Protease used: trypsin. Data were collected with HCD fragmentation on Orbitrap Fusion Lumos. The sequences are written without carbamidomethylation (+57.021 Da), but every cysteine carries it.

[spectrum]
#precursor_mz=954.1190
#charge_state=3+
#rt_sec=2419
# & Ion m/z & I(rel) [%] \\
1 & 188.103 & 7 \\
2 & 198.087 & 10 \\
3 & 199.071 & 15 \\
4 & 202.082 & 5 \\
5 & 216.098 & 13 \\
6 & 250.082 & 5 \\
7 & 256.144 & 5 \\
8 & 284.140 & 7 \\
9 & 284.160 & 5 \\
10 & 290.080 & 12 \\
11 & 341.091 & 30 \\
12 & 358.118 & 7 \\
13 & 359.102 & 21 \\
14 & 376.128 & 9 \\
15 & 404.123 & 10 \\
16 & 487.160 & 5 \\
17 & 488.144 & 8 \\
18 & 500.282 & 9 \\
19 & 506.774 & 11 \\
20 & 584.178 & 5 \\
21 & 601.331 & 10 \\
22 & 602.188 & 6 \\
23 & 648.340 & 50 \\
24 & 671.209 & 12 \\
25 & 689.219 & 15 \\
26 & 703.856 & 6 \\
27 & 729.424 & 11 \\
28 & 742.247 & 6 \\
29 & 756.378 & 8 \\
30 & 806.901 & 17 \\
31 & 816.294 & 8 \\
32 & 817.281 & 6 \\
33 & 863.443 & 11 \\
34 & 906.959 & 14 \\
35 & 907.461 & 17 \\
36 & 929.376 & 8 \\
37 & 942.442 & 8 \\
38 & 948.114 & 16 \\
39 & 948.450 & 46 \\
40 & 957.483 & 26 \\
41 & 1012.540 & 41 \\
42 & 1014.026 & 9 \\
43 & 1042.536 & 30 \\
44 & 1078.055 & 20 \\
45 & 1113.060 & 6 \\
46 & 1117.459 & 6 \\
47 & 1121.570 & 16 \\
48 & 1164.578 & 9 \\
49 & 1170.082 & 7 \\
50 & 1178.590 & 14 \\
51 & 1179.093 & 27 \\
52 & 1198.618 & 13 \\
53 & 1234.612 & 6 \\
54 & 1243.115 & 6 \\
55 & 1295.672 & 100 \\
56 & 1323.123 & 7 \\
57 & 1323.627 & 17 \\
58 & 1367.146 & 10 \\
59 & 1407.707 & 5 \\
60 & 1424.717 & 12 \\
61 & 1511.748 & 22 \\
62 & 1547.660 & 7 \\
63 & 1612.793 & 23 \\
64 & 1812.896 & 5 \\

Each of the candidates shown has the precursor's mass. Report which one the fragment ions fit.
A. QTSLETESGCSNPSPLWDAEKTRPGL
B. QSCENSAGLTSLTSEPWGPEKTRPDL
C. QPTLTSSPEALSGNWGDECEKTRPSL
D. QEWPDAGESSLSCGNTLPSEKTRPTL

B
For the b and y ions, the match counts are 0 for A, 26 for B, 0 for C and 0 for D.

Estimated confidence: very strong, 99%
Marked peaks: 188.103 [a2] | 198.087 [b2-H2O] | 199.071 [b2-NH3] | 202.082 [int NS] | 216.098 [b2] | 256.144 [int PW-CO] | 284.140 [int PW] | 290.080 [int CE] | 358.118 [b3-H2O] | 359.102 [b3-NH3] | 376.128 [b3] | 404.123 [int CEN] | 487.160 [b4-H2O] | 488.144 [b4-NH3] | 500.282 [y4] | 506.774 [y9^2] | 601.331 [y5] | 602.188 [b5-NH3] | 648.340 [y11^2] | 689.219 [b6-NH3] | 703.856 [y12-H2O^2] | 729.424 [y6] | 756.378 [y13^2] | 806.901 [y14^2] | 816.294 [b8-H2O] | 817.281 [b8-NH3] | 863.443 [y15^2] | 906.959 [y16^2] | 907.461 [y16^2 M+1] | 929.376 [b9-H2O] | 948.114 [p-H2O^3] | 948.450 [p-NH3^3] | 957.483 [y17^2] | 1012.540 [y9] | 1014.026 [y18^2] | 1042.536 [y19^2] | 1078.055 [y20^2] | 1113.060 [y21-NH3^2] | 1117.459 [b11-H2O] | 1121.570 [y21^2] | 1170.082 [y22-NH3^2] | 1178.590 [y22^2] | 1179.093 [y22^2 M+1] | 1198.618 [y10] | 1243.115 [y23^2] | 1295.672 [y11] | 1323.123 [y24^2] | 1323.627 [y24^2 M+1] | 1424.717 [y12] | 1511.748 [y13] | 1547.660 [b15-H2O] | 1612.793 [y14] | 1812.896 [y16]